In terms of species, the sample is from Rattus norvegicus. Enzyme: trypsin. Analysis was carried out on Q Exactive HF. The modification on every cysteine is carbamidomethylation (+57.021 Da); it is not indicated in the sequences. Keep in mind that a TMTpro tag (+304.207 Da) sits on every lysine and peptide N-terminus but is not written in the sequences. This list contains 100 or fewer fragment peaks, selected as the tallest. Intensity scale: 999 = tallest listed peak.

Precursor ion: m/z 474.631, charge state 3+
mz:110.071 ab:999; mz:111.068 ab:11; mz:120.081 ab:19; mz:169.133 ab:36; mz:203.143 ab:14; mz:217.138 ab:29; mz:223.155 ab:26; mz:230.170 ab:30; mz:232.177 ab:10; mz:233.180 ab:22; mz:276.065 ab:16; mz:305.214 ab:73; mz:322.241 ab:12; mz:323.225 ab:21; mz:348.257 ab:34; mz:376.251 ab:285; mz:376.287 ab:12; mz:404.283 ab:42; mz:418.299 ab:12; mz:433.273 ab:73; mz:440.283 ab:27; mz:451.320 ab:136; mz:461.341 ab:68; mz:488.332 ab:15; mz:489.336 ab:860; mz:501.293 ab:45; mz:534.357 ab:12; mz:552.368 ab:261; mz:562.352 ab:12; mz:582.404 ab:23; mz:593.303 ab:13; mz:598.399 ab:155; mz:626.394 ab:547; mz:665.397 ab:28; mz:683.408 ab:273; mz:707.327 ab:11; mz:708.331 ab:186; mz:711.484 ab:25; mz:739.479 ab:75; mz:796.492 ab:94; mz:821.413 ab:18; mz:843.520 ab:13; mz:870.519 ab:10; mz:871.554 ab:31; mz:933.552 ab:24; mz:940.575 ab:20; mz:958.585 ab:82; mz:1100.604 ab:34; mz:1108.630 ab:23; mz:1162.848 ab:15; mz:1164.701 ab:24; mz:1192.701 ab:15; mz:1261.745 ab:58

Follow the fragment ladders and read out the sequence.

The neutral mass calculated from the precursor m/z 474.631 and charge 3+ is 1420.871 Da.

The y series goes from the C-terminus, and its starting value is water plus a proton (19.018):
y1 451.320: +432.302 = K(+304.21)
y2 552.368: +101.048 = T
y3 683.408: +131.040 = M
y4 796.492: +113.084 = L/I
y5 933.552: +137.060 = H
From the end of the y ladder to the whole peptide (MH+): 488.33 = a gap consistent with A + L/I, after taking off the terminal +304.21

b ladder, read from the N-terminal end, beginning with a proton (1.007):
b1 376.251: +375.244 = A with the terminal +304.21
b2 489.336: +113.085 = L/I
b3 626.394: +137.058 = H
b4 739.479: +113.085 = L/I
b5 870.519: +131.040 = M
Delta (MH+ - H2O - last b): 533.35 = a gap consistent with K(+304.21) + T

The matching peptide is ALHLMTK; 1420.872 Da is its calculated mass. The masses do not tell L from I, so that choice is not read from the ladders.

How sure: 0.99
Explained peaks: 110.071 -> Imm-H | 489.336 -> b2 | 626.394 -> b3 | 376.251 -> b1 | 683.408 -> y3 | 552.368 -> y2 | 598.399 -> a3 | 451.320 -> y1 | 796.492 -> y4 | 739.479 -> b4 | 305.214 -> tag ion | 461.341 -> a2 | 348.257 -> a1 | 665.397 -> y3-H2O | 711.484 -> a4 | 933.552 -> y5 | 534.357 -> y2-H2O | 870.519 -> b5